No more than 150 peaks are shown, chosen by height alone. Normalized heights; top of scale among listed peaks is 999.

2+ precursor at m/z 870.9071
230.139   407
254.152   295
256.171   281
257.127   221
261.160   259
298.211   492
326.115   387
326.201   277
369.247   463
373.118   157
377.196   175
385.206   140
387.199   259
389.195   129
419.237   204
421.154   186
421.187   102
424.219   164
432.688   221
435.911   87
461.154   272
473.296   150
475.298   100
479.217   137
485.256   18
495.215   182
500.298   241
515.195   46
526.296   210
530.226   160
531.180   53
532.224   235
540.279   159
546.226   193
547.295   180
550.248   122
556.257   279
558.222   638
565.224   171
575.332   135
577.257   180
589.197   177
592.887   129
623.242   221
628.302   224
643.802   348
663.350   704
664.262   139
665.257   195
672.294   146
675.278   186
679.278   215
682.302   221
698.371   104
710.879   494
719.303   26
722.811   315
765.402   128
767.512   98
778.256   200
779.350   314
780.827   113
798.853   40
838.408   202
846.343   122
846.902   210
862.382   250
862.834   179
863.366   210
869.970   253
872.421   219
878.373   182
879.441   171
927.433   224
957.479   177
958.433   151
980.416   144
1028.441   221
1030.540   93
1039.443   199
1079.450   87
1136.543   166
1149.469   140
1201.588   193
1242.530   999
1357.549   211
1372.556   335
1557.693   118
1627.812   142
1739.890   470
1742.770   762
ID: ALLAMYTNQADQC[+57.0215]NK - secure, 99%
Modifications: carbamidomethylation on C13
Chemical formula: C72H117N21O25S2
Explained intensity: 15%
Bond coverage: 6 of 14
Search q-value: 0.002
Measured neutral mass: 1739.800 Da
Residues the ladder does not order: A1-L3, M5-Y6, T7-N8, Q9-A10, D11-Q12, C13-K15
Fragment annotation:
m/z 421.187: y3
m/z 664.262: y5
m/z 863.366: y7
m/z 1372.556: y11
m/z 298.211: b3
m/z 369.247: b4
m/z 663.350: b6
m/z 532.224: y4-NH3
m/z 846.343: y7-NH3
m/z 862.382: precursor-NH3++

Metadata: Sample details: extract: PBS wash with protease inhibitors. The digesting enzyme was trypsin. The instrument used was timsTOF Pro.